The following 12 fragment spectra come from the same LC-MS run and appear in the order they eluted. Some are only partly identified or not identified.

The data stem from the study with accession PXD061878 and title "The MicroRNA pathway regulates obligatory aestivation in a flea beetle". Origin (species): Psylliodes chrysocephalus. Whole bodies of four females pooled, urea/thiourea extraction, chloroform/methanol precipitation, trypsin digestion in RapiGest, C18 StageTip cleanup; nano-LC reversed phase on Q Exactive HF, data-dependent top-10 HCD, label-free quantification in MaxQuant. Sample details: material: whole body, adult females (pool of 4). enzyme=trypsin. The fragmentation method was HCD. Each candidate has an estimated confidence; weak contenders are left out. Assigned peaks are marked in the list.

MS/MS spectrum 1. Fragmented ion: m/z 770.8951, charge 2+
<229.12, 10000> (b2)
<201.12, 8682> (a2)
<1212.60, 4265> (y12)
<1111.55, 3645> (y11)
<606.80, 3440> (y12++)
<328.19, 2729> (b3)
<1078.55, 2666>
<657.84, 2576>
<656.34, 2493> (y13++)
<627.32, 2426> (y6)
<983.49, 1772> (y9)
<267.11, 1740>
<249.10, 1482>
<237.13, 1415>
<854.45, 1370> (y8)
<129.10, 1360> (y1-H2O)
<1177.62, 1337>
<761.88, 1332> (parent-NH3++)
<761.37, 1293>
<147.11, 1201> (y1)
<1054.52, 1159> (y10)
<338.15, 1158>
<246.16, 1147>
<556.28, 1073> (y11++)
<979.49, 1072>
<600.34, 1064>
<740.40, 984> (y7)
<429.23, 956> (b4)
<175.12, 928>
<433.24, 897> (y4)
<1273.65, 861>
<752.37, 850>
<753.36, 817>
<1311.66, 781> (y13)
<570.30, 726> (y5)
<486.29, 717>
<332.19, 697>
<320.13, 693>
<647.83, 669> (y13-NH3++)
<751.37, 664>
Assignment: DIVTGAENLGHNTAK selected as M+1
Reliability: 99%
Theoretical neutral mass: 1538.7689 Da
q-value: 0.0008
Protein: Uncharacterized protein (PSYICH_LOCUS7382, A0A9P0GE83)
Stretches of unproven order: D1-I2, N12-A14

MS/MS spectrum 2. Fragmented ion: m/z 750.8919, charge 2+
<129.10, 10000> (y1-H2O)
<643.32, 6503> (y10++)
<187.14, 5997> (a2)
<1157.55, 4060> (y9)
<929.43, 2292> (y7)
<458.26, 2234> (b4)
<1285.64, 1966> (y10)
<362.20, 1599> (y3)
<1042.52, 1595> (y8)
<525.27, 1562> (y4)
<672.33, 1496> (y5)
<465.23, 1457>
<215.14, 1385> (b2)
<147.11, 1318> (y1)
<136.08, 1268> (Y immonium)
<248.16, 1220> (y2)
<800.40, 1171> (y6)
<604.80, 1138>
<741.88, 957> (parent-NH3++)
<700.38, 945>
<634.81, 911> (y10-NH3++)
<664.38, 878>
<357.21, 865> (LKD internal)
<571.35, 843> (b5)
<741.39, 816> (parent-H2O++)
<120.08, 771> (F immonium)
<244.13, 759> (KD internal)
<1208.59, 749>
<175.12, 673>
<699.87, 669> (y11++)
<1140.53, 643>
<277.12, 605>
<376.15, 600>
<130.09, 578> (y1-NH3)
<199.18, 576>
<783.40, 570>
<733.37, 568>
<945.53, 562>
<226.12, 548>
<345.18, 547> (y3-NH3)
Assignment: TLKDIEQFYNTK selected as M+1
Reliability: 99%
Theoretical neutral mass: 1498.7668 Da
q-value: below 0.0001
Protein: Eukaryotic initiation factor 4A (PSYICH_LOCUS13145, A0A9P0GLY0)
Stretches of unproven order: none

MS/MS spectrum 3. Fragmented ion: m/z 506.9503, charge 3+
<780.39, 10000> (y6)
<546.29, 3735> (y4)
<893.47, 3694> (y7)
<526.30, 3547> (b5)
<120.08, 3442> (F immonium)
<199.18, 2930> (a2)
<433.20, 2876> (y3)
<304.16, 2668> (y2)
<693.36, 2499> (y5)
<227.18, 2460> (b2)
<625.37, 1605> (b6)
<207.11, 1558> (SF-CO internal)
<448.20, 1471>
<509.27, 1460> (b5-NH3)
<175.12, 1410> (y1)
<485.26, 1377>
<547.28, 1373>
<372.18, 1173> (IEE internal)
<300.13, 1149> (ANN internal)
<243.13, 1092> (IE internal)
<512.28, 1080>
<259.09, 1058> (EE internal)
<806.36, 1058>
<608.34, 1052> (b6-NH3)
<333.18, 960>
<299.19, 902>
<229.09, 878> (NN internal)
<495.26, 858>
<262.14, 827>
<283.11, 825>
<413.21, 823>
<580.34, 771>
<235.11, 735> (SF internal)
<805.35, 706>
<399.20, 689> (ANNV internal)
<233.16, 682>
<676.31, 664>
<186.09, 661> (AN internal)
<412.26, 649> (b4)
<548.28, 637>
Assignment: ILANNVLSFIEER selected as M+1
Reliability: 99%
Theoretical neutral mass: 1516.8249 Da
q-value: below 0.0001
Protein: Chitinase II/V-like catalytic domain-containing protein (PSYICH_LOCUS5929, A0A9P0GBD7)
Stretches of unproven order: A3-N4

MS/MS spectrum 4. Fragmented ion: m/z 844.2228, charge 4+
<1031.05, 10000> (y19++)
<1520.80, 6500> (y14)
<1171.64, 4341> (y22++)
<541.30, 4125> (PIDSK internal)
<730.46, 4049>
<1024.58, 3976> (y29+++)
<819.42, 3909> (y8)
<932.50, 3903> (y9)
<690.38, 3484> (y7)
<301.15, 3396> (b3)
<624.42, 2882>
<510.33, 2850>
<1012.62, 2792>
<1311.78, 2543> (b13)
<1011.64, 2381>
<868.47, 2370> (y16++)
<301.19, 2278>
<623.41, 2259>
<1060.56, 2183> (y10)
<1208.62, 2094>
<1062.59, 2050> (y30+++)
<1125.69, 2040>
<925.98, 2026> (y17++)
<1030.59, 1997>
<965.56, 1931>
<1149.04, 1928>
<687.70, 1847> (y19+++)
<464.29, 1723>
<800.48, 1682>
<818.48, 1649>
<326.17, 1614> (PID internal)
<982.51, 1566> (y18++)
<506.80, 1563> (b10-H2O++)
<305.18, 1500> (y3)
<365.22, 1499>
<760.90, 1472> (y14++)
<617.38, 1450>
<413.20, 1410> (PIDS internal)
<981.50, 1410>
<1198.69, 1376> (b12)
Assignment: SVNPGVLLHLPAIPIDSKPYSIQLESGLQGTK selected as M+2
Reliability: 90%
Theoretical neutral mass: 3370.8500 Da
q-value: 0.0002
Protein: Nodal modulator 1 (PSYICH_LOCUS4463, A0A9P0GB56)
Stretches of unproven order: S1-V2, P4-L10, P11-A12, S17-K18, P19-I22, S26-Q29, G30-K32

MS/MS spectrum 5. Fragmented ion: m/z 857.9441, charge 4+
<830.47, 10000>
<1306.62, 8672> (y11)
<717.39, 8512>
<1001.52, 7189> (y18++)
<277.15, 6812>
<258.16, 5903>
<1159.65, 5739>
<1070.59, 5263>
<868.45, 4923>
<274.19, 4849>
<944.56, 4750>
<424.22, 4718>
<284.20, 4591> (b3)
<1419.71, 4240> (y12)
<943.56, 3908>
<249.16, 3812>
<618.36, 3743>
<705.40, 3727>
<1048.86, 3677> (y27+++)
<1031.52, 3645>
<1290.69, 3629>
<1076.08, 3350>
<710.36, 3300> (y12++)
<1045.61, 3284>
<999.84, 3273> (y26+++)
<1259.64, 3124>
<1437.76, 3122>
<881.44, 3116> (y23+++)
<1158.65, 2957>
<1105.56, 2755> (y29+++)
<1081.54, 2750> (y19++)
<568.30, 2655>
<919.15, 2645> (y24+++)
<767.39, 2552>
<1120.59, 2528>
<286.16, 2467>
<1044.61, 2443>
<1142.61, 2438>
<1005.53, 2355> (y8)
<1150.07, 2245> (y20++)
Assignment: IGLFNQITLEHC[Carbamidomethyl]PGLTTLLGEDEKIDELMK selected as M+1
Reliability: 85%
Other candidates: other (confidence 15%)
Theoretical neutral mass: 3426.7415 Da
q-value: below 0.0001
Protein: Fimbrin (PSYICH_LOCUS4204, A0A9P0CKT6)
Stretches of unproven order: G2-L3, N5-Q6, T8-E10, P13-L18, G20-D22, E23-K30

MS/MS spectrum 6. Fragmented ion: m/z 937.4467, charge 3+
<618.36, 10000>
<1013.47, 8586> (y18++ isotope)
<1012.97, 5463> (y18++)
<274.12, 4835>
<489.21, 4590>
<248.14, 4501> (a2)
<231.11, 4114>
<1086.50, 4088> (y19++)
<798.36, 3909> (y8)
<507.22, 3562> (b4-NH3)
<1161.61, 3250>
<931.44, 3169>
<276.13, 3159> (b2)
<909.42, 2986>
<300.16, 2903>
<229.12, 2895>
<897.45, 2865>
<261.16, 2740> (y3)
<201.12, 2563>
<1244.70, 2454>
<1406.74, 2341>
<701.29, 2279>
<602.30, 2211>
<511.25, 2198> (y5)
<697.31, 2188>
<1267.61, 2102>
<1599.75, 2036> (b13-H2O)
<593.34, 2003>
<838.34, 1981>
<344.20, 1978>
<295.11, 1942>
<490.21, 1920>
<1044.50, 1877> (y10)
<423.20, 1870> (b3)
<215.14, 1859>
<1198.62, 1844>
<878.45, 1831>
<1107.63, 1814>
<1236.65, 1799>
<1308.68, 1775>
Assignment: QFFTLFPELQHNDFFVTGESYGGK selected as M+2
Reliability: 90%
Theoretical neutral mass: 2807.3231 Da
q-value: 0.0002
Protein: Carboxypeptidase (PSYICH_LOCUS1623, A0A9P0G8G1)
Stretches of unproven order: Q1-F2, T4-L5, P7-F14, F15-V16, T17-E19, S20-Y21, G22-K24

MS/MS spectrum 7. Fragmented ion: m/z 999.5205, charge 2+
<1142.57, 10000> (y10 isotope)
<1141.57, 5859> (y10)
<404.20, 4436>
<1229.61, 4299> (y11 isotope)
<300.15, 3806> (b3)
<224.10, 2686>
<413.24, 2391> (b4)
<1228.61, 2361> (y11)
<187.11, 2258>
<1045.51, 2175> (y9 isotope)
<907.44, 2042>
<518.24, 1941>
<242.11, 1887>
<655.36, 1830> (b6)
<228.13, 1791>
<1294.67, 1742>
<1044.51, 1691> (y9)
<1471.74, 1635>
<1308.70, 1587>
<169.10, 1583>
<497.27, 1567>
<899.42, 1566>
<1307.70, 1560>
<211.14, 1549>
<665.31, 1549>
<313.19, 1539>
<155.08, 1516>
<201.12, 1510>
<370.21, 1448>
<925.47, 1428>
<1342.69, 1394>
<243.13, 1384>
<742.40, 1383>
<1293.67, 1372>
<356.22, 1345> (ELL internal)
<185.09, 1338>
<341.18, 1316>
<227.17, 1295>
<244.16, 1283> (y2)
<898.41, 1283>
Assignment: GELLLELSPPPGWSFEPK selected as M+2
Reliability: 85%
Other candidates: other (confidence 15%)
Theoretical neutral mass: 1995.0353 Da
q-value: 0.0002
Protein: Nodal modulator 1 (PSYICH_LOCUS4463, A0A9P0GB56)
Stretches of unproven order: G1-L3, L5-E6, P10-E16, P17-K18

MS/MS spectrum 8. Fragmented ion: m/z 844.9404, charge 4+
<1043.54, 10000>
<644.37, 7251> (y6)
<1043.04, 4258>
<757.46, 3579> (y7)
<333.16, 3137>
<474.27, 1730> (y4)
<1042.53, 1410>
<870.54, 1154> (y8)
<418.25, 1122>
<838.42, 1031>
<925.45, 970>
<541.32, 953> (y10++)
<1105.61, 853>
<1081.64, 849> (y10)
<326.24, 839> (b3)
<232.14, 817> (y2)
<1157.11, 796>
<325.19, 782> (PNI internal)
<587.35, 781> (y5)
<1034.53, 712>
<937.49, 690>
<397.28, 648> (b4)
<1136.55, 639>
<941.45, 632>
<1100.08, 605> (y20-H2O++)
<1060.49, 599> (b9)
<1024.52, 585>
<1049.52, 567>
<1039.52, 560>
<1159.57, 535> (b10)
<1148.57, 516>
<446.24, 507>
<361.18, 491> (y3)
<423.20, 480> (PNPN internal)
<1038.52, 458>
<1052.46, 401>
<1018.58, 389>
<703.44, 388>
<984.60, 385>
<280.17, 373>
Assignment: VLLAMEC[Carbamidomethyl]GWVSPNIHYNVPNPNLLGIIEGR selected as M+1
Reliability: 85%
Other candidates: other (confidence 15%)
Theoretical neutral mass: 3374.7268 Da
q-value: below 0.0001
Protein: Uncharacterized protein (PSYICH_LOCUS4384, A0A9P0CR35)
Stretches of unproven order: V1-L3, M5-W9, S11-N20, P21-N22, G29-R30

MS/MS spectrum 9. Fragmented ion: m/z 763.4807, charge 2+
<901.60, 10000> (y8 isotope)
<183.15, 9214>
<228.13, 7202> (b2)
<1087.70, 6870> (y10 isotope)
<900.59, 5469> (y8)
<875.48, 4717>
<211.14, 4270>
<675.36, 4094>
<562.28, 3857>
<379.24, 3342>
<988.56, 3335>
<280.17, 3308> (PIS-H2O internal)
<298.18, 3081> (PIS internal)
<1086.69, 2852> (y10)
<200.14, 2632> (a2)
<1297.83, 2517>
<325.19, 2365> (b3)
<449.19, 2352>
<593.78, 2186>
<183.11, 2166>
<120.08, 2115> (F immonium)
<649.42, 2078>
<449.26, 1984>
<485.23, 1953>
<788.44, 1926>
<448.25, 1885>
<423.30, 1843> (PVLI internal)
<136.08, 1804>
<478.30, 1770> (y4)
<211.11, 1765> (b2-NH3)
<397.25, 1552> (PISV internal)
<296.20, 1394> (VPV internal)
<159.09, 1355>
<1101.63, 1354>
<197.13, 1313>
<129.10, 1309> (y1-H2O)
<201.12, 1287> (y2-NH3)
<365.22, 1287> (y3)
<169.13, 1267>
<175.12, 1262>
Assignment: LNPISVPVLIIFAK selected as M+2
Reliability: 85%
Other candidates: other (confidence 15%)
Theoretical neutral mass: 1522.9487 Da
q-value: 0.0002
Protein: AB hydrolase-1 domain-containing protein (PSYICH_LOCUS123, A0A9P0C7U5)
Stretches of unproven order: L1-N2, S5-V6, P7-I10, F12-K14

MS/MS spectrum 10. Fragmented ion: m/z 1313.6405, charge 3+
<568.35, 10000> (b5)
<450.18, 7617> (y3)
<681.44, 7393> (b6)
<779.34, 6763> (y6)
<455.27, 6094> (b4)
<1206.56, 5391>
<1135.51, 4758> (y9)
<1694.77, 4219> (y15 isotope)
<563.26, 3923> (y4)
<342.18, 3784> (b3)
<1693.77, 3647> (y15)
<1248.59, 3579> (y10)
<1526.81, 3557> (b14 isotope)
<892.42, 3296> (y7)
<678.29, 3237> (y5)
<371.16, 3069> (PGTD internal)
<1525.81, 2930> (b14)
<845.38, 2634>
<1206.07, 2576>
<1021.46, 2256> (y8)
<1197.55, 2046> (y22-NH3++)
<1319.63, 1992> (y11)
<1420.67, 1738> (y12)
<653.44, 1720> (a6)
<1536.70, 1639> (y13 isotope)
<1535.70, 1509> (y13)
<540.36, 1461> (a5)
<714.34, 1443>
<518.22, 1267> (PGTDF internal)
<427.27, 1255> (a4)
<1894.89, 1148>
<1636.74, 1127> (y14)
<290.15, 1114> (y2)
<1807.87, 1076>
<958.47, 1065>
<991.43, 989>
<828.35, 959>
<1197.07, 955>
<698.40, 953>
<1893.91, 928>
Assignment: IPMILIPSTISNNMPGTDFSLGTDTALNEITDIC[Carbamidomethyl]DR selected as M+3
Reliability: 75%
Other candidates: IPMILIPSTISN[Deamidated]NMPGTDFSLGTDTALNEITDIC[Carbamidomethyl]DR selected as M+2 (confidence 10%); IPMILIPSTISNN[Deamidated]MPGTDFSLGTDTALNEITDIC[Carbamidomethyl]DR selected as M+2 (confidence 10%)
A deamidated peptide is hard to tell from a heavier isotope of the unmodified one.
Protein: ATP-dependent 6-phosphofructokinase (PSYICH_LOCUS2601, A0A9P0CLU4)

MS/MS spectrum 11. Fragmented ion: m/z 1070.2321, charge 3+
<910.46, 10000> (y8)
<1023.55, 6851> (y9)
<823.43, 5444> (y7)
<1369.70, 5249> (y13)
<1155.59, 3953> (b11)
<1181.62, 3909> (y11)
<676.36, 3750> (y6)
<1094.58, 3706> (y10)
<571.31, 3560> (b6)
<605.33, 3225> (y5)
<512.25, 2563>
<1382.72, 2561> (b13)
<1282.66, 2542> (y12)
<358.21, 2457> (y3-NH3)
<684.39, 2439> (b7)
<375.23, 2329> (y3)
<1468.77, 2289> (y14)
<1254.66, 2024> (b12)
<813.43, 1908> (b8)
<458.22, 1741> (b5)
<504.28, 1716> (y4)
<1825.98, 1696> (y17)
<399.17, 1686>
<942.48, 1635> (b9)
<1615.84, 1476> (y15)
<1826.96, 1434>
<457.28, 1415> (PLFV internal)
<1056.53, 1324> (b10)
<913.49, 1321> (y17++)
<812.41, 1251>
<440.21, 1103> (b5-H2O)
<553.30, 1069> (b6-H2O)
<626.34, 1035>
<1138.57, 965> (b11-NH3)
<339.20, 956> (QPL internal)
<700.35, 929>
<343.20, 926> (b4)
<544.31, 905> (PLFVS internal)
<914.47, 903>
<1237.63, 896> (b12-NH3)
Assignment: GAITDILEENVVQPLFVSTSALSFATETVR selected as M+1
Reliability: 99%
Theoretical neutral mass: 3206.6711 Da
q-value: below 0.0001
Protein: T-complex protein 1 subunit delta (PSYICH_LOCUS4729, A0A9P0GAJ2)
Stretches of unproven order: G1-T4, P14-L15, T28-R30

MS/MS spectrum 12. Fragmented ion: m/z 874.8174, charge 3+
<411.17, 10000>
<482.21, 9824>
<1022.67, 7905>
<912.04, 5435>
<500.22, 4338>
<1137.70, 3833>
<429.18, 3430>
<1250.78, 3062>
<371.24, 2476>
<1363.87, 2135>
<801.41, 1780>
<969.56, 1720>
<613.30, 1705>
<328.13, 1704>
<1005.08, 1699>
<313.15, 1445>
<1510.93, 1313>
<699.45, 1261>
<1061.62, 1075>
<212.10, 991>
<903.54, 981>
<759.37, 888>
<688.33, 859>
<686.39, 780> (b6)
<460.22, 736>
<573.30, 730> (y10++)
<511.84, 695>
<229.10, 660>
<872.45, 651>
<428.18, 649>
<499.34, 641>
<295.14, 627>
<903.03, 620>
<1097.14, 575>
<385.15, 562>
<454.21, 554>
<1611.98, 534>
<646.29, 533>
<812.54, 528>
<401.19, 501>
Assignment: IFTLPNLKPYC[Carbamidomethyl]KYKLTAHEGAR selected as M+2
Reliability: 50%
Other candidates: other (confidence 50%)